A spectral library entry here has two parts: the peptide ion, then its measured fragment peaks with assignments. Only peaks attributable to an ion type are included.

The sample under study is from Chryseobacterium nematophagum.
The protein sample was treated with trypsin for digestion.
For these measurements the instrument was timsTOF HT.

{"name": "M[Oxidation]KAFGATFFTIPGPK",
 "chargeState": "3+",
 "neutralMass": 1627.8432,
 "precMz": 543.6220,
 "data": [[244.166, 0.06, "y2"], [276.137, 0.02, "b2"], [301.184, 0.04, "y3"], [311.654, 0.02, "b6++"], [347.171, 0.04, "b3"], [377.181, 0.03, "int FGAT"], [398.239, 0.98, "y4"], [445.250, 0.02, "y8-NH3++"], [466.250, 0.03, "a4"], [494.244, 0.12, "b4"], [511.325, 0.23, "y5"], [551.264, 0.06, "b5"], [612.372, 0.64, "y6"], [622.303, 0.27, "b6"], [705.339, 0.27, "b7-H2O"], [723.350, 0.34, "b7"], [741.414, 0.03, "y14++"], [741.432, 0.11, "y7-H2O"], [759.440, 1.00, "y7"], [806.419, 0.04, "b8-CH4SO"], [852.407, 0.06, "b8-H2O"], [870.422, 0.09, "b8"], [906.512, 0.24, "y8"], [989.553, 0.03, "y9-H2O"], [1007.548, 0.02, "y9"], [1100.522, 0.02, "b10-H2O"]]}
Conf.: almost certain